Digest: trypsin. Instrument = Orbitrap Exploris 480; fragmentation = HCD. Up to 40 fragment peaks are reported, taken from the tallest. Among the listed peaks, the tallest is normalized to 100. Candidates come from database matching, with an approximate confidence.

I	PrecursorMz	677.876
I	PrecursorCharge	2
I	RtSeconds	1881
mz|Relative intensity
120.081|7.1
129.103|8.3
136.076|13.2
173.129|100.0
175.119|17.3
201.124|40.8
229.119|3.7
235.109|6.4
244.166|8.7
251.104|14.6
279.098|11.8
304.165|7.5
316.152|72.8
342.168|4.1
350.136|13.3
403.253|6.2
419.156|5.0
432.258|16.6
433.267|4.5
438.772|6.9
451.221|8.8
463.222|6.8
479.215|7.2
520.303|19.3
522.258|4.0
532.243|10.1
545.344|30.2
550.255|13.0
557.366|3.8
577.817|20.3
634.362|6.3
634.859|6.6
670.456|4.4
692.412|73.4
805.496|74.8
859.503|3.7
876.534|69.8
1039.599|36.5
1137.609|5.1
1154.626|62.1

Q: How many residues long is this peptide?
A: 11 residues.

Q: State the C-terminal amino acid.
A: Arginine (R)

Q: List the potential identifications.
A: SLDYALFLKER (confidence 99%)

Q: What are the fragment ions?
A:
120.081: imm(F)
136.076: imm(Y)
173.129: a2
175.119: y1
201.124: b2
229.119: int LD
235.109: int YA
251.104: int DY-CO
279.098: int DY
304.165: y2
316.152: b3
350.136: int DYA
403.253: y6++
432.258: y3
438.772: y7++
451.221: a4
463.222: int LDYA
479.215: b4
520.303: y8++
522.258: a5
532.243: b5-H2O
545.344: y4
550.255: b5
577.817: y9++
634.362: y10++
634.859: y10++ isotope
692.412: y5
805.496: y6
859.503: y7-NH3
876.534: y7
1039.599: y8
1137.609: y9-NH3
1154.626: y9

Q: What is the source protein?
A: Glutamate synthase domain-containing protein (DVU_0671, Q72EA7, Nitratidesulfovibrio vulgaris), residues 237 to 247.

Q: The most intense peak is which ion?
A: That's a2 at m/z 173.129, in other words the first 2 residues (SL), charge 1+, minus CO.

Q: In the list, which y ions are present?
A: y1, y2, y3, y4, y5, y6, y7, y8, y9 and y10.